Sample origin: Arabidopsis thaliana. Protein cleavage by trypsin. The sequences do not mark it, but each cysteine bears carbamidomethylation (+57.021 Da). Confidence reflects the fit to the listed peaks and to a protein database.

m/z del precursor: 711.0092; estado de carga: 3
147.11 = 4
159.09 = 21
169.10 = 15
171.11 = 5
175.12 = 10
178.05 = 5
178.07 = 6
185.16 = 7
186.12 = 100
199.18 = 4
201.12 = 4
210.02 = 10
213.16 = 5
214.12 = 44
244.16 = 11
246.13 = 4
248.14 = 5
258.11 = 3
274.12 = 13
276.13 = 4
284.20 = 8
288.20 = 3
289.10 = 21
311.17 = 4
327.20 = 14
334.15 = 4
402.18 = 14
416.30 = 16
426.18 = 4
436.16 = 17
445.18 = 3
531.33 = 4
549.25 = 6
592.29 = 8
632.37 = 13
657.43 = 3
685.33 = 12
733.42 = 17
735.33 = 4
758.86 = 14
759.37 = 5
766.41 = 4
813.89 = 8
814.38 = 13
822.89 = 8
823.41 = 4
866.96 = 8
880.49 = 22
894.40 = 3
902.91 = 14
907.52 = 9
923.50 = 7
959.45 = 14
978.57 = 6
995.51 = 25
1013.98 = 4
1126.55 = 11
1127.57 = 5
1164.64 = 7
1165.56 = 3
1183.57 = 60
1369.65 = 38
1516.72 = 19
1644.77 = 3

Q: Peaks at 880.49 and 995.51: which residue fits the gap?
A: gap=115.02; residue=aspartate (D); residue mass=115.03

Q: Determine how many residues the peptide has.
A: It has 17 residues.

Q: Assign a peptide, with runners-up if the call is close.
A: NVLCQFWGMDFTTDKLR (confident, 99%)

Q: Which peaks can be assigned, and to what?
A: 175.12 is y1 +R; 288.20 is y2 +L; 416.30 is y3 +K; 531.33 is y4 +D; 632.37 is y5 +T; 733.42 is y6 +T; 880.49 is y7 +F; 995.51 is y8 +D; 1126.55 is y9 +M; 1183.57 is y10 +G; 592.29 is y10 2+; 1369.65 is y11 +W; 685.33 is y11 2+; 1516.72 is y12 +F; 758.86 is y12 2+; 1644.77 is y13 +Q; 822.89 is y13 2+; 902.91 is y14 2+ +C; 959.45 is y15 2+ +L; 214.12 is b2 +NV; 327.20 is b3 +L; 1165.56 is y10-H2O; 813.89 is y13-H2O 2+; 814.38 is y13-NH3 2+; 894.40 is y14-NH3 2+; 186.12 is a2; 185.16 is internal VL-CO; 213.16 is internal VL; 246.13 is internal LC-CO; 248.14 is internal QF-CO; 274.12 is internal LC; 276.13 is internal QF; 289.10 is internal CQ; 334.15 is internal FW; 402.18 is internal LCQ; 436.16 is internal CQF; 549.25 is internal LCQF; 159.09 is immonium W